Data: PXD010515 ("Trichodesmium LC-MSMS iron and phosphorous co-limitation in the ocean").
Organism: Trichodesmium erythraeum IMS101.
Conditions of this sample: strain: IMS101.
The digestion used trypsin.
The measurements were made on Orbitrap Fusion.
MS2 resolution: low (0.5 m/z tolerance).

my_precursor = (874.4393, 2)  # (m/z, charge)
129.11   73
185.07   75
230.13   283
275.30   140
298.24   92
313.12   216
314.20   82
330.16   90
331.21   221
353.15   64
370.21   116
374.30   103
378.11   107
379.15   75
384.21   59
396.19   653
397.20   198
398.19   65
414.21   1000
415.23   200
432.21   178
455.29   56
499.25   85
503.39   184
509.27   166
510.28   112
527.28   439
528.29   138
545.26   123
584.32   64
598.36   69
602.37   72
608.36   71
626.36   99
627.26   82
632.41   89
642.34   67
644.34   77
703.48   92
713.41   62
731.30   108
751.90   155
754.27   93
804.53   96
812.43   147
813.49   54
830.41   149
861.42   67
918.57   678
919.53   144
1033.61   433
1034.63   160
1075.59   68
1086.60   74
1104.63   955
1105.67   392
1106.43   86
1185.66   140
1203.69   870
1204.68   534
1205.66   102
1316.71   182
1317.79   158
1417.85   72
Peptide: DNTTIVADGGTAEEVKK
Conf.: 0.99
Modifications: none
Theoretical neutral mass: 1746.8636 Da
Mass error: +0.3 ppm
Explained intensity: 71%
Bond coverage: 14 of 16
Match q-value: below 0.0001
Source protein: Chaperonin GroEL 1 (groEL1, Q119S1)
Protein's organism: Trichodesmium erythraeum
Peak labels: 414.21 [b4-H2O] | 1104.63 [y11] | 1203.69 [y12] | 918.57 [y9] | 1204.68 [y12 13C] | 527.28 [b5-H2O] | 1033.61 [y10] | 1105.67 [y11 13C] | 230.13 [b2] | 331.21 [b3] | 313.12 [b3-H2O] | 503.39 [y4] | 1316.71 [y13] | 432.21 [b4] | 1034.63 [y10 13C] | 1317.79 [y13 13C] | 830.41 [b8] | 812.43 [b8-H2O] | 919.53 [y9 13C] | 1185.66 [y12-H2O] | 275.30 [y2] | 545.26 [b5] | 374.30 [y3] | 626.36 [b6-H2O] | 804.53 [y7] | 703.48 [y6] | 632.41 [y5] | 644.34 [b6] | 1086.60 [y11-H2O] | 129.11 [y1-H2O] | 602.37 [y12++] | 1417.85 [y14] | 861.42 [y8]